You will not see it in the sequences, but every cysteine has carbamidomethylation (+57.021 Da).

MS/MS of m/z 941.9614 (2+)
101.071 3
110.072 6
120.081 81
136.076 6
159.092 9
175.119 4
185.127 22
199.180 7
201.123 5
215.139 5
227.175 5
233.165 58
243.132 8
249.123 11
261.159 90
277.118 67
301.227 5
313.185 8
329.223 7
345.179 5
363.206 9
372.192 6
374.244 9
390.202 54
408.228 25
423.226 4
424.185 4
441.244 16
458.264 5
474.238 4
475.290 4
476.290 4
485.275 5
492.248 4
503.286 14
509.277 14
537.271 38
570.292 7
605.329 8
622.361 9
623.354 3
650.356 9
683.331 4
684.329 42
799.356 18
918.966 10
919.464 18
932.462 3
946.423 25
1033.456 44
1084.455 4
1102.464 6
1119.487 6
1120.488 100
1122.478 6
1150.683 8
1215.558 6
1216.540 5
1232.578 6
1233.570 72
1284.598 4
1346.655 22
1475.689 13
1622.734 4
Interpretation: FLFEILSSFDNEQQR[Label:13C(6)15N(4)] [high]
Modified residues: a heavy SILAC label on R15 | Theoretical neutral mass: 1881.9136 Da | Precursor mass error: -2.9 ppm | Bond coverage: 13 of 14 | Taxon: Homo sapiens | Measured neutral mass: 1881.908 Da | Residues whose order the peaks leave open: F1-L2
Peak annotations: 101.071 = Q immonium, 120.081 = F immonium, 185.127 = y(1), 199.180 = internal IL-CO, 201.123 = internal LS, 215.139 = internal EI-CO, 227.175 = internal IL, 233.165 = a(2), 243.132 = internal EI, 249.123 = internal FE-CO, 261.159 = b(2), 277.118 = internal FE, 313.185 = y(2), 372.192 = internal LFE-H2O, 390.202 = internal LFE, 408.228 = b(3), 441.244 = y(3), 503.286 = internal LFEI, 509.277 = a(4), 537.271 = b(4), 570.292 = y(4), 622.361 = a(5), 650.356 = b(5), 684.329 = y(5), 799.356 = y(6), 946.423 = y(7), 1033.456 = y(8), 1120.488 = y(9), 1215.558 = y(10)-H2O, 1216.540 = y(10)-NH3, 1233.570 = y(10), 1346.655 = y(11), 1475.689 = y(12)

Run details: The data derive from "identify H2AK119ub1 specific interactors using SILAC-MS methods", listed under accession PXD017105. Species sampled: Homo sapiens. The study seeks nuclear proteins that bind specifically to nucleosomes carrying H2A lysine 119 monoubiquitination. Immobilised unmodified H2A or H2AK119ub1 mononucleosomes were incubated with SILAC light or heavy 293T nuclear extracts, and the pull-downs were combined and analysed in forward and label-swapped reverse experiments, each in duplicate. The sample: strain: HEK293T; material: nuclear extract pull-down; extract: mononucleosome pull-down, in-gel digest; bait: H2AK119ub1 mononucleosome and unmodified H2A mononucleosome mixed. The digestion used trypsin. Which instrument and fragmentation? Q Exactive and HCD.